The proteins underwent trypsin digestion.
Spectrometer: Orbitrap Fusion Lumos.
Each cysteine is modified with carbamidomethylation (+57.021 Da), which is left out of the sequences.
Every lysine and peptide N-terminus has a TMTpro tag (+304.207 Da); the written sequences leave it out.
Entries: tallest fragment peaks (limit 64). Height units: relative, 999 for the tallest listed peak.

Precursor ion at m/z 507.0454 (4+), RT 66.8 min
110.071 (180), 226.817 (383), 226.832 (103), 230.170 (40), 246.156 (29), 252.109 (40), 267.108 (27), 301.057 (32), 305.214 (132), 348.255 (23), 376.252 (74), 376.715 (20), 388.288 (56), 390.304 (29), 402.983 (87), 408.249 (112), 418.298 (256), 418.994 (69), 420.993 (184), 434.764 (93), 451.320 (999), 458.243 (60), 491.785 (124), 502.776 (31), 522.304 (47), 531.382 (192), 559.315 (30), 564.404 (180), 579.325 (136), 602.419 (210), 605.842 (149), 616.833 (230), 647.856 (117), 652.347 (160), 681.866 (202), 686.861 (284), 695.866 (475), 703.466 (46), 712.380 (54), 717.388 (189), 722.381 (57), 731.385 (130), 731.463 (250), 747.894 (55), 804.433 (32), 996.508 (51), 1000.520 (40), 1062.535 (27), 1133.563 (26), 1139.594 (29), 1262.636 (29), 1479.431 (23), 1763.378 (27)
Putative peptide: LLAEHNLDASAIK and a sodium ion in place of a proton (+21.982 Da), position not fixed by the fragments (prob. 90%)
Matched peaks:
y1: 451.320
y2: 564.404
y7(2+): 522.304
y8(2+): 579.325
y9(2+): 647.856
y10(2+): 712.380
y11(2+): 747.894
y12(2+): 804.433
b1: 418.298
b2: 531.382
b3: 602.419
b4: 731.463
b5(2+): 434.764
b6(2+): 491.785
b8(2+): 616.833
b9(2+): 652.347
b10(2+): 695.866
b11(2+): 731.385
b10-H2O(2+): 686.861
b11-H2O(2+): 722.381
a1: 390.304
a4: 703.466
int HN: 252.109
int EH: 267.108
H immonium: 110.071
intact tag: 305.214